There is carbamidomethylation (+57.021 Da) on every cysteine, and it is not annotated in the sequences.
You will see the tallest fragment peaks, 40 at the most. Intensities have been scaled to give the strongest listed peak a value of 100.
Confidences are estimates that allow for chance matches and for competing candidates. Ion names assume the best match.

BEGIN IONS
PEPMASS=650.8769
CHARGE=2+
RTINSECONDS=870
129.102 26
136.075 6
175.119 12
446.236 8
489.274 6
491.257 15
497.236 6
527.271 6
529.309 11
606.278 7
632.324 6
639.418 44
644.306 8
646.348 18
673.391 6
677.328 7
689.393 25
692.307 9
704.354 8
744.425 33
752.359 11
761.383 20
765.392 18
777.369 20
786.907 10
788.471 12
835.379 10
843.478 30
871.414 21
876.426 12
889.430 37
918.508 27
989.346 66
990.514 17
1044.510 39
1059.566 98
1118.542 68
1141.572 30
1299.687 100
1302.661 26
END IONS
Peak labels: 129.102 is y1-H2O; 673.391 is y6; 744.425 is y7; 843.478 is y8; 1059.566 is y10
Rank 1: LKSEVADQLVAK (90%)
Mods: none; Formula: C57H101N15O19; Error: -0.4 ppm; Explained intensity: 20%; Backbone bonds with an ion: 4 of 11; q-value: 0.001; From protein: Uncharacterized protein (CHLRE_02g087600v5, A0A2K3E133); Taxon: Chlamydomonas reinhardtii
Likely co-fragmented peptide: ALGATQDSLAAER, charge 2, m/z 651.84; its peaks: 175.119 is y1; 446.236 is y4; 646.348 is y6; 761.383 is y7; 1118.542 is y11

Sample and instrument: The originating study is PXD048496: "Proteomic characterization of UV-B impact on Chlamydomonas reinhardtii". The sample analysed here came from Chlamydomonas reinhardtii. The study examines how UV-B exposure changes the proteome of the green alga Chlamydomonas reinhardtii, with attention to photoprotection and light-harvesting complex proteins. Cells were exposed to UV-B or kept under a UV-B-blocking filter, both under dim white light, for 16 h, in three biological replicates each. Proteolysis: trypsin. Instrument | Q Exactive HF.